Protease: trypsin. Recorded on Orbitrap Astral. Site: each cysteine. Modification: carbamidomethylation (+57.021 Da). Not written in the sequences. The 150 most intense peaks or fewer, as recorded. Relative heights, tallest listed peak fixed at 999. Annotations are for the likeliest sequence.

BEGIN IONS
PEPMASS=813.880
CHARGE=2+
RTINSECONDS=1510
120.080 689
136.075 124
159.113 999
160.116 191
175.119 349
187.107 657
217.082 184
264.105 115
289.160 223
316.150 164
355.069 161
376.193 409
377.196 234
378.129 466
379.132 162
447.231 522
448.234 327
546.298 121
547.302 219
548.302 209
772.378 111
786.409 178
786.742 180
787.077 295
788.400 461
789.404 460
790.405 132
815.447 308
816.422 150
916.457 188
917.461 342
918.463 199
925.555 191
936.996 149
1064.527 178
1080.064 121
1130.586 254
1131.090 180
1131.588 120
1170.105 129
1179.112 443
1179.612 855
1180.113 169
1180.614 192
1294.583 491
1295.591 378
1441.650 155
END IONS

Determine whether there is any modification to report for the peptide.
No, none to report.

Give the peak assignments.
[(120.08, "Imm-F"), (159.11, "a(2)"), (160.12, "a(2) isotope"), (175.12, "y(1)"), (187.11, "b(2)"), (289.16, "y(2)"), (376.19, "y(3)"), (378.13, "int(FDD)"), (379.13, "int(FDD) isotope"), (447.23, "y(4)"), (448.23, "y(4) isotope"), (546.30, "y(5)"), (788.40, "y(7)"), (789.40, "y(7) isotope"), (790.41, "y(7) 2nd isotope"), (916.46, "y(8)")]

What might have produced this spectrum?
SVFDDFQNQVASNR, confident, 99%

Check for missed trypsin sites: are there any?
There are none.

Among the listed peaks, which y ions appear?
y1, y2, y3, y4, y5, y7 and y8.

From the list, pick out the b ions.
b2.